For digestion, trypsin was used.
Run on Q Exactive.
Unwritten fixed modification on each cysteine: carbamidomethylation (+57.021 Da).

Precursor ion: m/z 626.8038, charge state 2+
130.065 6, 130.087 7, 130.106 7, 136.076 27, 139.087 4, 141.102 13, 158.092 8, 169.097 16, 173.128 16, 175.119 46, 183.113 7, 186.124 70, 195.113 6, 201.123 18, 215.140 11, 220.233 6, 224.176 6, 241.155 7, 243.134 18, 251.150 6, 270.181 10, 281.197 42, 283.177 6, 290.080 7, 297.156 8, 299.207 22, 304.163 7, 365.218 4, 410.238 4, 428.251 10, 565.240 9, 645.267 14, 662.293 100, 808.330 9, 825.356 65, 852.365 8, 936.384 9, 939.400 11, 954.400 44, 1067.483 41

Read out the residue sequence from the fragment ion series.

The neutral mass of the precursor (m/z 626.8038, 2+) is 1251.593 Da.

From the C-terminus, the y series, with water plus one proton (19.018) as its origin:
y1 175.119: +156.101 = R
y2 304.163: +129.044 = E
y4 565.240: +261.077 = a gap that could be C(+57.02) + T, or M(+15.99) + N
y5 662.293: +97.053 = P
y6 825.356: +163.063 = Y
y7 954.400: +129.044 = E
y8 1067.483: +113.083 = L/I
From the end of the y ladder to the whole peptide (MH+): 185.12 = a gap that could be G + K

b series (read from the N-terminus; start 1.007, a proton):
b2 186.124: +185.117 = a gap that could be G + K
b3 299.207: +113.083 = L/I
b4 428.251: +129.044 = E

What the steps support is [185.117]LEYP[261.077]ER; they leave the rest open. Leu and Ile weigh the same, so both are written L.

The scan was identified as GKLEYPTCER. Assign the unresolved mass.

The gap of 185.117 is GK, calculated 185.116.
The gap of 261.077 is TC[Carbamidomethyl], calculated 261.078.
Its calculated mass is 1251.592 Da, and the precursor gives 1251.593.

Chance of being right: 99%
Identified fragments:
175.119	y1+
304.163	y2+
565.240	y4+
662.293	y5+
825.356	y6+
954.400	y7+
1067.483	y8+
186.124	b2+
299.207	b3+
428.251	b4+
158.092	y1-NH3+
645.267	y5-NH3+
808.330	y6-NH3+
936.384	y7-H2O+
169.097	b2-NH3+
281.197	b3-H2O+
410.238	b4-H2O+
215.140	internal LE-CO
243.134	internal LE
290.080	internal CE
136.076	imm Y